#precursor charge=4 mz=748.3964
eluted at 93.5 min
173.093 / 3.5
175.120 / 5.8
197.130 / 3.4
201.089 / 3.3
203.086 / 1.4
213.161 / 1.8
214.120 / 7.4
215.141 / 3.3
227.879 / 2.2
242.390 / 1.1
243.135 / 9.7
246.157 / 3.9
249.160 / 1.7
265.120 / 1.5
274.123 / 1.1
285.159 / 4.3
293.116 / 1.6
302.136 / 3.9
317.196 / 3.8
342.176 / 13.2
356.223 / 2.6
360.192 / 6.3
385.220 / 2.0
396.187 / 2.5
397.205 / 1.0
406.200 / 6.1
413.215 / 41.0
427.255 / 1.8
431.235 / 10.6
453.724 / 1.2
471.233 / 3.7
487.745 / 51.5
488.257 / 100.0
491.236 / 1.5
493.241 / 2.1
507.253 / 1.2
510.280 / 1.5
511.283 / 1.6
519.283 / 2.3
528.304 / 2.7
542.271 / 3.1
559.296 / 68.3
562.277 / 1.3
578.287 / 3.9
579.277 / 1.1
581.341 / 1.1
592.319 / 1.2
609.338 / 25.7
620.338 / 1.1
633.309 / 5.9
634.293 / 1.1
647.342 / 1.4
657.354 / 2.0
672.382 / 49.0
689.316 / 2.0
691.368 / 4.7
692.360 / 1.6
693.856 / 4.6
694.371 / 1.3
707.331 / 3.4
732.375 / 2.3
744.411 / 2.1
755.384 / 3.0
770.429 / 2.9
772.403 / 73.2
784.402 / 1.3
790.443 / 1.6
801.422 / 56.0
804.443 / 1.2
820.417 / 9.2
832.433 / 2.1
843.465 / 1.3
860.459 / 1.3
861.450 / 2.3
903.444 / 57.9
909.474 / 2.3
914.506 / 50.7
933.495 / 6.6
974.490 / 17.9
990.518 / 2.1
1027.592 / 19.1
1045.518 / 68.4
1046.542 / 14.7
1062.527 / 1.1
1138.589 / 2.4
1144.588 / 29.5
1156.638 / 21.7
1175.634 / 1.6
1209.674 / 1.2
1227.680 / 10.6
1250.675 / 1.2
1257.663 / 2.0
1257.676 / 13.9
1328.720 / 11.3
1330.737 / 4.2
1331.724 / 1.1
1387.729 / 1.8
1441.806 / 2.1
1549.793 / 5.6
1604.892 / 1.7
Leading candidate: (cam)-VGAGAPVYMAAVLEYLTAEILELAGNAAR
Certainty: 75%
Competing matches: none
Ions assigned:
175.120	y1
246.157	y2
317.196	y3
431.235	y4
488.257	y5
559.296	y6
672.382	y7
801.422	y8
914.506	y9
1027.592	y10
1156.638	y11
1227.680	y12
1328.720	y13
1441.806	y14
214.120	b2
285.159	b3
342.176	b4
413.215	b5
609.338	b7
772.403	b8
903.444	b9
974.490	b10
1045.518	b11
1144.588	b12
1257.663	b13
1549.793	b15
471.233	y5-NH3
542.271	y6-NH3
784.402	y8-NH3
1209.674	y12-H2O
385.220	a5
581.341	a7
744.411	a8
173.093	internal-TA
197.130	internal-PV
201.089	internal-AE
203.086	internal-MA
213.161	internal-VL
215.141	internal-LT
243.135	internal-LE
265.120	internal-EY-CO
274.123	internal-MAA
293.116	internal-EY
302.136	internal-TAE
360.192	internal-PVY
406.200	internal-LEY
427.255	internal-AEIL
491.236	internal-PVYM
519.283	internal-LEYL
633.309	internal-PVYMAA

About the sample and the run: Organism(s): Homo sapiens. The sample: material: laser-microdissected glomeruli (FFPE kidney biopsy); clinical group: dense deposit disease. Digestion of the proteins employed trypsin.